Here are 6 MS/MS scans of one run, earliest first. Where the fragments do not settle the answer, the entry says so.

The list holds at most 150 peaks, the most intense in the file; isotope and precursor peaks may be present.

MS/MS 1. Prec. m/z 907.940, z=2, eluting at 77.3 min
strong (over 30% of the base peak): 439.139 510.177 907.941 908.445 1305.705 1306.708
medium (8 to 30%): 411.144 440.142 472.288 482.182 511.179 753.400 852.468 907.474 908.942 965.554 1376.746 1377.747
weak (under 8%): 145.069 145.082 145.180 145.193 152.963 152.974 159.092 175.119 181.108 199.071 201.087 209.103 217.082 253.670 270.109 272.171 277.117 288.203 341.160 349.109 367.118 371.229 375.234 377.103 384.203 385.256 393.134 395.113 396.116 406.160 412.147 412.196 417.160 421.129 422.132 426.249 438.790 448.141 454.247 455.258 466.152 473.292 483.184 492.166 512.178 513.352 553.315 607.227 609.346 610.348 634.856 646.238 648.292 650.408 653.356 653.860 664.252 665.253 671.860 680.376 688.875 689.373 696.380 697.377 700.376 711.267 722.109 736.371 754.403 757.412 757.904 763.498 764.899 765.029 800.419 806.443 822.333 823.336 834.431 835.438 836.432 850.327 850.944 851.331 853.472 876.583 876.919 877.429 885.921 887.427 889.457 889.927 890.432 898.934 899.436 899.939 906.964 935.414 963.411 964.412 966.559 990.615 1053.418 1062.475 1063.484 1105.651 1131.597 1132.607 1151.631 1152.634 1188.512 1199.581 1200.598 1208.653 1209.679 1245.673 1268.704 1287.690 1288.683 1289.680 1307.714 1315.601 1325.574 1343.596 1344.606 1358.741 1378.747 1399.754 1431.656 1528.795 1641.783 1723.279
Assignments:
175.12	y1 +R
288.20	y2 +L
375.23	y3 +S
472.29	y4 +P
609.35	y5 +H
696.38	y6 +S
753.40	y7 +G
852.47	y8 +V
965.55	y9 +I
1151.63	y10 +W
1208.65	y11 +G
1305.71	y12 +P
653.36	y12^2+
1376.75	y13 +A
688.88	y13^2+
757.41	y14^2+ +H
439.14	b4
510.18	b5 +A
607.23	b6 +P
664.25	b7 +G
850.33	b8 +W
963.41	b9 +I
1062.48	b10 +V
1343.60	b13 +GSH
455.26	y4-NH3
736.37	y7-NH3
1287.69	y12-H2O
1288.68	y12-NH3
1358.74	y13-H2O
421.13	b4-H2O
492.17	b5-H2O
646.24	b7-H2O
1325.57	b13-H2O
411.14	a4
482.18	a5
822.33	a8
935.41	a9
1315.60	a13
898.93	precursor-H2O^2+
899.44	precursor-NH3^2+
907.94	precursor^2+
181.11	HA-CO internal
209.10	HA internal
341.16	PGW internal
412.20	APGW internal
454.25	PGWI internal
553.32	PGWIV internal
159.09	imm W
412.15	a4 iso1
422.13	b4-H2O iso1
440.14	b4 iso1
473.29	y4 iso1
483.18	a5 iso1
511.18	b5 iso1
512.18	b5 iso2
610.35	y5 iso1
653.86	y12^2+ iso1
665.25	b7 iso1
689.37	y13^2+ iso1
697.38	y6 iso1
754.40	y7 iso1
823.34	a8 iso1
851.33	b8 iso1
853.47	y8 iso1
899.94	precursor-NH3^2+ iso1
908.45	precursor^2+ iso1
908.94	precursor^2+ iso2
964.41	b9 iso1
966.56	y9 iso1
1063.48	b10 iso1
1152.63	y10 iso1
1289.68	y12-NH3 iso1
1306.71	y12 iso1
1307.71	y12 iso2
1344.61	b13 iso1
1377.75	y13 iso1
1378.75	y13 iso2
Sequences that fit:
  C[Pyro-carbamidomethyl]GTHAPGWIVGSHPSLR (70%)
  something unlisted (30%)
Observed mass: 1813.865 Da

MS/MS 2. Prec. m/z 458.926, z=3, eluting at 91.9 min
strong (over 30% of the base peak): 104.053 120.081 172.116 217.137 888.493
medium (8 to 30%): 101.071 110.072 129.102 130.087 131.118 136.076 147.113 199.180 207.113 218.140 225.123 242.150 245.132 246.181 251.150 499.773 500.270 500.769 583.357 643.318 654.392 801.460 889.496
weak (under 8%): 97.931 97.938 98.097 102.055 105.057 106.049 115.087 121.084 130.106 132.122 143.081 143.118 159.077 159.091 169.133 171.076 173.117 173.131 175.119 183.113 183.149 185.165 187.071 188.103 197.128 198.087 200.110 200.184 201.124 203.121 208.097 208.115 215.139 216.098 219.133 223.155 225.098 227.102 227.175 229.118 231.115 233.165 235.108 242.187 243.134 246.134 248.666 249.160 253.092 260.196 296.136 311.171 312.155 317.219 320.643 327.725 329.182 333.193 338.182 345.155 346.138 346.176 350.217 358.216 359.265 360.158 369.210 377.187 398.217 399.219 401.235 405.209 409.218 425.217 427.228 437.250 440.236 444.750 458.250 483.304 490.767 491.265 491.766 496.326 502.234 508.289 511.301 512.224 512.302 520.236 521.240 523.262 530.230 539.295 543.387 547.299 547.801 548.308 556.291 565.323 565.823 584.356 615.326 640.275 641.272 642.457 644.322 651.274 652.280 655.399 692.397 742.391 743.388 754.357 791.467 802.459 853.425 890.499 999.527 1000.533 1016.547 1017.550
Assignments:
147.11	y1 +K
246.18	y2 +V
359.27	y3 +L
496.33	y4 +H
248.67	y4^2+
583.36	y5 +S
654.39	y6 +A
801.46	y7 +F
401.24	y7^2+
888.49	y8 +S
444.75	y8^2+
1016.55	y9 +Q
565.32	y10^2+ +L
245.13	b2 +ML
358.22	b3 +L
129.10	y1-H2O
130.09	y1-NH3
999.53	y9-NH3
499.77	y9-H2O^2+
500.27	y9-NH3^2+
217.14	a2
159.08	AS internal
188.10	QS-CO internal
198.09	QS-H2O internal
199.18	LL-CO internal
207.11	SF-CO internal
216.10	QS internal
223.16	HL-CO internal
225.10	SH internal
227.18	LL internal
235.11	SF internal
242.15	LQ internal
251.15	HL internal
296.14	ASH internal
311.17	LQS-H2O internal
329.18	LQS internal
338.18	SHL internal
350.22	HLV internal
409.22	ASHL internal
437.25	SHLV internal
101.07	imm Q
104.05	imm M
110.07	imm H
120.08	imm F
105.06	imm M iso1
121.08	imm F iso1
130.11	y1-H2O iso1
200.18	LL-CO internal iso1
208.12	SF-CO internal iso1
218.14	a2 iso1
246.13	b2 iso1
500.77	y9-NH3^2+ iso1
565.82	y10^2+ iso1
584.36	y5 iso1
655.40	y6 iso1
802.46	y7 iso1
889.50	y8 iso1
890.50	y8 iso2
1000.53	y9-NH3 iso1
1017.55	y9 iso1
Sequences that fit:
  MLLQSFASHLVK as its M+1 isotope (99%)
Mods: none; Formula: C63H104N16O16S; Monoisotopic mass: 1372.7537 Da; Intensity explained: 65%; Observed mass: 1373.756 Da (M+1 peak); Stretches of unproven order: M1-L2

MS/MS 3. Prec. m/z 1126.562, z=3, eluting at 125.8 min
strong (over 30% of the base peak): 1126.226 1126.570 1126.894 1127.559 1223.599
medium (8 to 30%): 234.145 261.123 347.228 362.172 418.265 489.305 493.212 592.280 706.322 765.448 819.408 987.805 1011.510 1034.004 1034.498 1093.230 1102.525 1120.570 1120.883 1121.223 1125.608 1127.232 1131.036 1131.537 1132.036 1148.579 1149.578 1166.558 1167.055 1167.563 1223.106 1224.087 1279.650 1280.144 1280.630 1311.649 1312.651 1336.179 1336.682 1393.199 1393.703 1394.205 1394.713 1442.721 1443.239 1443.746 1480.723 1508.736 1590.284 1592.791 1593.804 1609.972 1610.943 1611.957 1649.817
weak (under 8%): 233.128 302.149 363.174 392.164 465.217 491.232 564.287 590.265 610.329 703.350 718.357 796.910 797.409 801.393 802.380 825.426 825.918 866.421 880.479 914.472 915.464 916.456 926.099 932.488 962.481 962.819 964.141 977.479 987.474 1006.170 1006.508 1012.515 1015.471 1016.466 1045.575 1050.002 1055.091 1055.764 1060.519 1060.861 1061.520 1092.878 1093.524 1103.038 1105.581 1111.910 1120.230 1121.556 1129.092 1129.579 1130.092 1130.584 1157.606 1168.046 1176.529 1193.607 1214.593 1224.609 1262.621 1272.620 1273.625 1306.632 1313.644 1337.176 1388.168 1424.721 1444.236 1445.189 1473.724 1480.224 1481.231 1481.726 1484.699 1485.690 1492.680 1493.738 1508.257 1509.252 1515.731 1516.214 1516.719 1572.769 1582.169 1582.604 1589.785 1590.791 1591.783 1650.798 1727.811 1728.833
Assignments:
234.15	y2 +SK
347.23	y3 +L
418.27	y4 +A
489.31	y5 +A
765.45	y7 +YL
880.48	y8 +D
1011.51	y9 +M
1148.58	y10 +H
1311.65	y11 +Y
1424.72	y12 +L
1592.79	y14 +PA
796.91	y14^2+
1649.82	y15 +G
825.43	y15^2+
1034.00	y19^2+
1102.53	y20^2+ +H
1131.04	y21^2+ +G
1166.56	y22^2+ +A
1223.11	y23^2+ +L
1279.65	y24^2+ +L
1336.18	y25^2+ +L
1393.20	y26^2+ +N
1442.72	y27^2+ +V
1508.26	y28^2+ +M
1589.79	y29^2+ +Y
362.17	b3 +TPY
493.21	b4 +M
592.28	b5 +V
706.32	b6 +N
819.41	b7 +L
932.49	b8 +L
1045.58	b9 +L
1306.63	b24^2+
1388.17	b25^2+ +Y
1480.22	b27^2+ +LA
1515.73	b28^2+ +A
1093.52	y20-H2O^2+
1214.59	y23-NH3^2+
801.39	b7-H2O
802.38	b7-NH3
914.47	b8-H2O
915.46	b8-NH3
465.22	a4
564.29	a5
1120.23	precursor-H2O^3+
1126.23	precursor^3+
233.13	PY-CO internal
261.12	PY internal
392.16	PYM internal
491.23	PYMV internal
718.36	PYMVNL internal
363.17	b3 iso1
797.41	y14^2+ iso1
1012.52	y9 iso1
1034.50	y19^2+ iso1
1120.57	precursor-H2O^3+ iso1
1126.57	precursor^3+ iso1
1131.54	y21^2+ iso1
1132.04	y21^2+ iso2
1149.58	y10 iso1
1167.06	y22^2+ iso1
1167.56	y22^2+ iso2
1223.60	y23^2+ iso1
1280.14	y24^2+ iso1
1312.65	y11 iso1
1313.64	y11 iso2
1336.68	y25^2+ iso1
1337.18	y25^2+ iso2
1393.70	y26^2+ iso1
1394.21	y26^2+ iso2
1394.71	y26^2+ iso3
1480.72	b27^2+ iso1
1481.23	b27^2+ iso2
1481.73	b27^2+ iso3
1590.28	y29^2+ iso1
1590.79	y29^2+ iso2
1593.80	y14 iso1
Sequences that fit:
  TPYMVNLLLAGHSSNEGPALYHMDYLAALSK as its M+1 isotope (99%)
Mods: none; Formula: C152H234N38O45S2; Monoisotopic mass: 3375.6632 Da; Intensity explained: 61%; Observed mass: 3376.664 Da (M+1 peak); Stretches of unproven order: T1-P2, S13-E16, P18-A19, S30-K31

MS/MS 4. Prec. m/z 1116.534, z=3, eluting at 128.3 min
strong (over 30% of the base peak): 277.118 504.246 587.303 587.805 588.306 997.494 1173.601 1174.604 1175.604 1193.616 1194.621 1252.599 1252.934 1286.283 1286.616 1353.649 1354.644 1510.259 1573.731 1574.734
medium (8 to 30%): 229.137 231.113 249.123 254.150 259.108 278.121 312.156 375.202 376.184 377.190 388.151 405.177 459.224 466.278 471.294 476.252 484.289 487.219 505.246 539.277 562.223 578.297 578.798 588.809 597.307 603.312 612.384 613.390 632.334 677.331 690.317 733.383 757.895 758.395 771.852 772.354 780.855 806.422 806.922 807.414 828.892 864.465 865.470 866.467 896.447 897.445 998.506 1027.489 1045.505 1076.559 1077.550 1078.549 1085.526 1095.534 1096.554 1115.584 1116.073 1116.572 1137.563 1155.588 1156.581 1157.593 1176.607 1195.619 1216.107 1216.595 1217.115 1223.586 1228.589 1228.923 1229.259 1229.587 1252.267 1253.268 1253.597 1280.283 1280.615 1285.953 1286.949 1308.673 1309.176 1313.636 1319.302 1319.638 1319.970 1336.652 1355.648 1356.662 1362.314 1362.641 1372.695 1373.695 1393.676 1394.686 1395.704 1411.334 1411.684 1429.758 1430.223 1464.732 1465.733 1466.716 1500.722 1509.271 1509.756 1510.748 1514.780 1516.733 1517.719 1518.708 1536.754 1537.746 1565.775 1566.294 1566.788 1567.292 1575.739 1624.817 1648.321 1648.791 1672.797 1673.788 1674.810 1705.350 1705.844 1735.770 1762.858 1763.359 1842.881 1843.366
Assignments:
471.29	y4
1076.56	y9
1514.78	y13
757.90	y13^2+
806.42	y14^2+ +P
1735.77	b16
1466.72	y27-NH3^2+
1500.72	b14-H2O
1673.79	precursor^2+
758.40	y13^2+ iso1
806.92	y14^2+ iso1
Sequences that fit:
  EHMPPAGPDTQILMC[Carbamidomethyl]GPPPMINFAC[Carbamidomethyl]IPNLK as its M+1 isotope (35%)
  something unlisted (65%)
Observed mass: 3346.580 Da (M+1 peak)

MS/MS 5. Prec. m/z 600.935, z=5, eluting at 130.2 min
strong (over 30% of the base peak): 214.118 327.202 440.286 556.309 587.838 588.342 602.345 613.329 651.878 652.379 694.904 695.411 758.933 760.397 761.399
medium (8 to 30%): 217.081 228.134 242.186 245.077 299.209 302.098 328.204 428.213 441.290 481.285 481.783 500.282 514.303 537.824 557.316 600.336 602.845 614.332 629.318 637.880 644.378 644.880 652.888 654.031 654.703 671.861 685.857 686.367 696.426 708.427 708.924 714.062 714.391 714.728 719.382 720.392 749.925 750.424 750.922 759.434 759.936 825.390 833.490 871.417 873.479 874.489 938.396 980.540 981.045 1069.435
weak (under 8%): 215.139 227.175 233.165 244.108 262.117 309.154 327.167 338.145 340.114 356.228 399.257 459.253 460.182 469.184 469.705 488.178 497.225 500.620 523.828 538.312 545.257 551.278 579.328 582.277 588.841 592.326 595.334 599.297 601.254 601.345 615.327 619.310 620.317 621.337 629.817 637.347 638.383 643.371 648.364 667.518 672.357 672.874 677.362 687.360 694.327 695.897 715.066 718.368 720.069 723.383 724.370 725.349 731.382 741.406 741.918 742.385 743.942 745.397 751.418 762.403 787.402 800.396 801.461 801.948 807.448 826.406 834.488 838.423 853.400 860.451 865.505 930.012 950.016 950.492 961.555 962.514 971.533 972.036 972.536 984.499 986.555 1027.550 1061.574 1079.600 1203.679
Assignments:
399.26	y6^2+
514.30	y8^2+ +TE
587.84	y9^2+ +F
644.38	y10^2+ +I
694.90	y11^2+ +T
758.93	y12^2+ +Q
1027.55	b9
629.32	b11^2+ +TE
685.86	b12^2+ +L
579.33	y9-NH3^2+
749.93	y12-H2O^2+
750.42	y12-NH3^2+
588.34	y9^2+ iso1
588.84	y9^2+ iso2
629.82	b11^2+ iso1
644.88	y10^2+ iso1
695.41	y11^2+ iso1
750.92	y12-NH3^2+ iso1
751.42	y12-NH3^2+ iso2
759.43	y12^2+ iso1
759.94	y12^2+ iso2
Sequences that fit:
  VPKQGPC[Carbamidomethyl]FLTELIQTIFTEQRPKIR as its M+1 isotope (90%)
Mods: carbamidomethylation on C7; Formula: C136H223N37O37S; Monoisotopic mass: 2998.6426 Da; Intensity explained: 22%; Observed mass: 2999.639 Da (M+1 peak); Stretches of unproven order: V1-L9, T10-E11, T18-E19, Q20-R25

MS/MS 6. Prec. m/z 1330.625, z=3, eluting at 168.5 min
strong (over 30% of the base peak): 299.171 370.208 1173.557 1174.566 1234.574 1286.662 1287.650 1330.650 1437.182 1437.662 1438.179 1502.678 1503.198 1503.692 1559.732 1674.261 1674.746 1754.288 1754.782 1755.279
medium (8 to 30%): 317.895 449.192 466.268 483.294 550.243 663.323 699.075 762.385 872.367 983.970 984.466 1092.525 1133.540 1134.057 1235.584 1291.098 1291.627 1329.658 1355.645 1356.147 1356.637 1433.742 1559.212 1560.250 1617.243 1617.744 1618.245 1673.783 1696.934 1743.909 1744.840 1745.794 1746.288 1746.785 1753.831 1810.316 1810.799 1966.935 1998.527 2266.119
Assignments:
449.19	y4
550.24	y5 +T
663.32	y6 +L
762.39	y7 +V
1092.53	y10 +GC[Carbamidomethyl]I
1433.74	y13 +KNV
1966.94	y18
983.97	y18^2+
2266.12	y21 +ALD
1133.54	y21^2+
1234.57	y23^2+ +SD
1291.10	y24^2+ +L
1355.65	y25^2+ +E
1437.18	y26^2+ +Y
1502.68	y27^2+ +M
1559.21	y28^2+ +L
1673.78	y30^2+ +ND
1810.32	y32^2+ +LC[Carbamidomethyl]
299.17	b3 +ALN
370.21	b4 +A
483.29	b5 +L
1287.65	y12-H2O
466.27	b5-NH3
984.47	y18^2+ iso1
1356.15	y25^2+ iso1
Sequences that fit:
  ALNALC[Carbamidomethyl]NDLMYELSDALDAFEADKNVGC[Carbamidomethyl]IVLTGC[Carbamidomethyl]GR as its M+1 isotope (85%)
  ALNALC[Carbamidomethyl]N[Deamidated]DLMYELSDALDAFEADKNVGC[Carbamidomethyl]IVLTGC[Carbamidomethyl]GR (15%)
The 1 Da shift has two readings: isotope or deamidation.
Mods: carbamidomethylation on C6, carbamidomethylation on C28 and carbamidomethylation on C34; Formula: C168H270N46O58S4; Monoisotopic mass: 3987.8475 Da; Intensity explained: 38%; Observed mass: 3988.853 Da (M+1 peak); Stretches of unproven order: A1-N3, N7-D8, S14-D15, A16-D18, A19-D23, K24-V26, G27-I29, G33-R36

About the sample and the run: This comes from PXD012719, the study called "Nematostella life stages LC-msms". This one is from Nematostella vectensis. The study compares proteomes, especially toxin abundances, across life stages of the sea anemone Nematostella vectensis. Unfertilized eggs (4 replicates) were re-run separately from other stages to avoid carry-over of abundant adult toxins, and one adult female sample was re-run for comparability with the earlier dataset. The protease here was trypsin. Precursors were fragmented using HCD; instrument: Q Exactive.